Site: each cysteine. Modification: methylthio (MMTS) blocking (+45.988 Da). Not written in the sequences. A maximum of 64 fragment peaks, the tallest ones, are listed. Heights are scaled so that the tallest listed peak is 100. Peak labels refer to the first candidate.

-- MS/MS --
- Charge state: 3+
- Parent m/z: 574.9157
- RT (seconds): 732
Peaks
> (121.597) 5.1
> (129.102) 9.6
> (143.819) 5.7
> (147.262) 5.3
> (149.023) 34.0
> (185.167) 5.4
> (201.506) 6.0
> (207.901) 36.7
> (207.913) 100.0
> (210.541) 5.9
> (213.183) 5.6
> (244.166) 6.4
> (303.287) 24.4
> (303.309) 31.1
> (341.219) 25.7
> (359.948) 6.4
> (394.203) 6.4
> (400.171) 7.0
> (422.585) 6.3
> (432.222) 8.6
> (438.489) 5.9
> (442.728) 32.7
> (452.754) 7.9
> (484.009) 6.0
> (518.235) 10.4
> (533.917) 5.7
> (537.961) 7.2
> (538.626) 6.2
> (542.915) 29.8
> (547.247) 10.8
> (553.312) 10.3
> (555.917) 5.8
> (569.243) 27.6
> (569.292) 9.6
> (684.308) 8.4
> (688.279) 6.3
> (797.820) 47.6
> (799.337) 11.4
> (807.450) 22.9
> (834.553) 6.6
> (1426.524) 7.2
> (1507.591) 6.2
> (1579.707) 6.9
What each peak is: 400.17 y6^2, 432.22 y3, 518.24 y8^2, 547.25 y4, 569.24 p-17^3, 684.31 y5, 688.28 b6, 797.82 y13^2, 799.34 y6
Candidate: KGEEEDHVDHDQER - 90%
Modifications: none
Chemical formula: C68H103N23O30
Calculated mass: 1721.7241 Da
Precursor mass error: +0.7 ppm
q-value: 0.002
Termini: one end was not made by the enzyme

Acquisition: The sample under study is from Mus musculus. Recorded for this sample: strain: TSGFP trophoblast stem cell line; material: trophoblast stem cells; genotype: Tbl1x-3xFlag overexpression; treatment: PD0325901; dose: 3 µM; extract: anti-FLAG co-immunoprecipitation of nuclear extract, on-bead digest; method: Q Exactive HF. Proteins were digested with trypsin. Fragmentation was done with HCD.